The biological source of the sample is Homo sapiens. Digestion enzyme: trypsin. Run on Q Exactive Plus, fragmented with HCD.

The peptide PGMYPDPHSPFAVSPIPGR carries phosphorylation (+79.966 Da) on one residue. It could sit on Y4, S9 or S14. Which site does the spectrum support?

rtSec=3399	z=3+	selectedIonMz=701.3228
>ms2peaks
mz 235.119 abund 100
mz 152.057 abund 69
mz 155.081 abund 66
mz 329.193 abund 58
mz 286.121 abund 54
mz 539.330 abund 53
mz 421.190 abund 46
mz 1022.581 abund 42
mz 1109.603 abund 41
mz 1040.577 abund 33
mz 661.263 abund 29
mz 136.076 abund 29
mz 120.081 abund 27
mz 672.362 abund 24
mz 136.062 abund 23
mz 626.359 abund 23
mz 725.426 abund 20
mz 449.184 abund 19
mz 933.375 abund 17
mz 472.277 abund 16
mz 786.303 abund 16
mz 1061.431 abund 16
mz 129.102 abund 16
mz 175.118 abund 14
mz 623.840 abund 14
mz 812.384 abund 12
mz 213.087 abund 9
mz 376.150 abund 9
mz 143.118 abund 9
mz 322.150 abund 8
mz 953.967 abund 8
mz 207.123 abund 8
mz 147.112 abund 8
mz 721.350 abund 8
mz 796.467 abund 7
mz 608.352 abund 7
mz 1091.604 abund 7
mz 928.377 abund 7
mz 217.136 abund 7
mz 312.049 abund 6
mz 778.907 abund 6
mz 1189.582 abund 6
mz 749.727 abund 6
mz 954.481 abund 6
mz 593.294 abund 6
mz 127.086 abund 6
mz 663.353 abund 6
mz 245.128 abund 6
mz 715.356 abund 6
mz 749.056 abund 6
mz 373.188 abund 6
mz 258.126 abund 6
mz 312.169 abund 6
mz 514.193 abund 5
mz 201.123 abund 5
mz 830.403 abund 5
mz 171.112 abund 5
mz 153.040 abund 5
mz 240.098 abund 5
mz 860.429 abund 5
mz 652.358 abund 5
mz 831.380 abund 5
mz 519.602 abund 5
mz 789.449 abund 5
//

Agreement with b4 at 449.184, b6 at 661.263 and y13++ at 721.350 is found for S9 but not for Y4. Modification at S9 explains y6 at 626.359, y7 at 725.426 and y10 at 1040.577; modification at S14 does not. It is on S9, making the peptide PGMYPDPHS(ph)PFAVSPIPGR.

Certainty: secure
Fragment matches:
235.12	int(PH)
155.08	b2
329.19	y3
286.12	b3
539.33	y5
421.19	a4
1022.58	y10-H2O
1109.60	y11-H3PO4
1040.58	y10
661.26	b6
136.08	immonium Y
120.08	immonium F
672.36	y13-H3PO4++
626.36	y6
725.43	y7
449.18	b4
472.28	y9++
175.12	y1
623.84	y12-H3PO4++
213.09	int(PD)
376.15	int(YPD)
143.12	int(AV-CO)
953.97	y18-H3PO4++
207.12	int(PH-CO)
721.35	y13++
796.47	y8
608.35	y6-H2O
1189.58	y11-H2O
127.09	a2
245.13	int(PF)
258.13	a3
312.17	y3-NH3
171.11	int(AV)